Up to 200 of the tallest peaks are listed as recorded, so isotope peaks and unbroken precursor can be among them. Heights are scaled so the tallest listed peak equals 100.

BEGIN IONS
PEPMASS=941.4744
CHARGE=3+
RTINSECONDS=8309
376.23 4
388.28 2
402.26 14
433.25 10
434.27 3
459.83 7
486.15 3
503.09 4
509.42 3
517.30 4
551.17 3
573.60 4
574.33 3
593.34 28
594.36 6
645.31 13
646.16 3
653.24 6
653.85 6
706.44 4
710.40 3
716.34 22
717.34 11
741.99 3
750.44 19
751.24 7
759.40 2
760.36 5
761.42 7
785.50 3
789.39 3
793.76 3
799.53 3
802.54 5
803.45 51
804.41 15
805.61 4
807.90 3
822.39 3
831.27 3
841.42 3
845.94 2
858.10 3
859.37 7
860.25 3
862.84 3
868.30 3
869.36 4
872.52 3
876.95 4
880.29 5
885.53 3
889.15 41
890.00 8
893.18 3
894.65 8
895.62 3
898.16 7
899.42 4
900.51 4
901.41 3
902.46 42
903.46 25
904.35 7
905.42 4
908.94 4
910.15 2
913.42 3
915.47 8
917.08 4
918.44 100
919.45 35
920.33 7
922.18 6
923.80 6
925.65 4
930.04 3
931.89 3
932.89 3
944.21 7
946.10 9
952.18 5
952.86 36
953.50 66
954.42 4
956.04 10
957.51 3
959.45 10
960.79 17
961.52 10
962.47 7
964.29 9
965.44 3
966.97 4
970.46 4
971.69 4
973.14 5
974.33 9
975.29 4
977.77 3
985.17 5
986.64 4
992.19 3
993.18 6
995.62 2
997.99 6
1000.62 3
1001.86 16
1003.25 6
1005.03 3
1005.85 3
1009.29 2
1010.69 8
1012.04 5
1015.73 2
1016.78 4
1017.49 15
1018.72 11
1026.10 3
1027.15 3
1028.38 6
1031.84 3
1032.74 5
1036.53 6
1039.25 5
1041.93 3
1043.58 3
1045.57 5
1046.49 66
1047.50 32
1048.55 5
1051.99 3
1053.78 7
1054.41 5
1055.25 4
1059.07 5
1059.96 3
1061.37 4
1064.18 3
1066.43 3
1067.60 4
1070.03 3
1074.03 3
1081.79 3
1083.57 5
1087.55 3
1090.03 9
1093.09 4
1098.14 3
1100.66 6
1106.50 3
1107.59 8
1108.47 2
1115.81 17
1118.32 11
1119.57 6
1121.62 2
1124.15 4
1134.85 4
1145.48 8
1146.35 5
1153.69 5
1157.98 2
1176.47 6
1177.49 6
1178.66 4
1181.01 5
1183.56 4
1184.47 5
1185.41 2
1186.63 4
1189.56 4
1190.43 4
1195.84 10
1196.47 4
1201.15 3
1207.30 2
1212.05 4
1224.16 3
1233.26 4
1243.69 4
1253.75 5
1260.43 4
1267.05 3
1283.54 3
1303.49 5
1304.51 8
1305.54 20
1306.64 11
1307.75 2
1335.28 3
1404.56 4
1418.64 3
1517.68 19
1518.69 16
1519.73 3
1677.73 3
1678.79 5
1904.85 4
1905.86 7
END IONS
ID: (tmt)-SSLGAAWGSPC(cam)TLC(cam)QVDPIC(cam)GK(tmt)
Confidence in the match: 99%
Chemical formula: C115[13C]8H198N30[15N]2O37S3; Cleavages seen: 17 of 21; Protein match: Fibrillin-1 (FBN1, P35555); Species: Homo sapiens; Precursor neutral mass: 2821.401 Da; Termini: one end was not made by the enzyme
Identified fragments: 433.25 [y2]; 593.34 [y3]; 706.44 [y4]; 803.45 [y5]; 402.26 [y5^2]; 918.44 [y6]; 1017.49 [y7]; 1305.54 [y9]; 1418.64 [y10]; 889.15 [y13^2]; 960.79 [y15^2]; 517.30 [b3]; 574.33 [b4]; 645.31 [b5]; 716.34 [b6]; 902.46 [b7]; 959.45 [b8]; 1046.49 [b9]; 1303.49 [b11]; 1404.56 [b12]; 1517.68 [b13]; 1677.73 [b14]; 1904.85 [b16]; 952.86 [b16^2]; 1195.84 [b20^2]; 750.44 [b13-H2O^2]; 1001.86 [b17-H2O^2 or b17-NH3^2]; 434.27 [y2 13C]; 594.36 [y3 13C]; 646.16 [b5 13C]; 717.34 [b6 13C]; 804.41 [y5 13C]; 919.45 [y6 13C]; 1047.50 [b9 13C]; 1306.64 [y9 13C]; 1518.69 [b13 13C]

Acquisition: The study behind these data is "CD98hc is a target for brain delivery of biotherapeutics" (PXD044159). This one is from Homo sapiens. Proteins were proteolysed with trypsin. Fragmentation by CID; spectra measured on Orbitrap Fusion. Fragment masses are of low resolution, good to about 0.5 m/z.